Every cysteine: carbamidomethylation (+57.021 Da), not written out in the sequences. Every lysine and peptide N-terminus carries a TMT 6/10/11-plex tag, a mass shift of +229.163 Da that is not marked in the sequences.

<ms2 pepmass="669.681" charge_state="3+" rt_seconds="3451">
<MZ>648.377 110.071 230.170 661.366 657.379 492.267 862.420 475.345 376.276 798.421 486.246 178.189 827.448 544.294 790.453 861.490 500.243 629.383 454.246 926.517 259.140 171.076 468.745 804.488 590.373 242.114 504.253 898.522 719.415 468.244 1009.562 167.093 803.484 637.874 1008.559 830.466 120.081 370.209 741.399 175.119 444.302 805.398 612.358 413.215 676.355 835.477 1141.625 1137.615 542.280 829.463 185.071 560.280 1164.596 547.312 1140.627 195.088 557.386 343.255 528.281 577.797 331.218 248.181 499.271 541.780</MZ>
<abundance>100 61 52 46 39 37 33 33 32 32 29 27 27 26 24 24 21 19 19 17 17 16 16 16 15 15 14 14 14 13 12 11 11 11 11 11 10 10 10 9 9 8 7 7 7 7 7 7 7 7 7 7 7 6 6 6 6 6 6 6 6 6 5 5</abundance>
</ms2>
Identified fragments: 376.276 -> y1 | 475.345 -> y2 | 590.373 -> y3 | 719.415 -> y4 | 790.453 -> y5 | 861.490 -> y6 | 1008.559 -> y7 | 547.312 -> b3 | 676.355 -> b4 | 805.398 -> b5 | 862.420 -> b6 | 500.243 -> b7 2+ | 612.358 -> b4-CH4SO | 741.399 -> b5-CH4SO | 798.421 -> b6-CH4SO | 110.071 -> imm(H) | 120.081 -> imm(F) | 230.170 -> tag ion | 1009.562 -> y7 isotope
Ranked matches:
1. AM[+15.9949]VEEGHFAAEDVK: 99%
Mods: oxidation on M2 | Elemental formula: C82[13C]8H141N19[15N]2O28S | Intensity explained: 37% | Cleavages seen: 11 of 13 | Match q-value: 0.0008 | Protein match: Spectrin alpha chain, non-erythrocytic 1 (SPTAN1, Q13813) | Protein's organism: Homo sapiens | Neutral mass: 2006.021 Da | Termini: one end was not made by the enzyme | Order not fixed by the main ion series: A1-V3

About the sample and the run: Species: Homo sapiens. Proteolysis: trypsin. Fragment spectra were generated by HCD and measured on Q Exactive.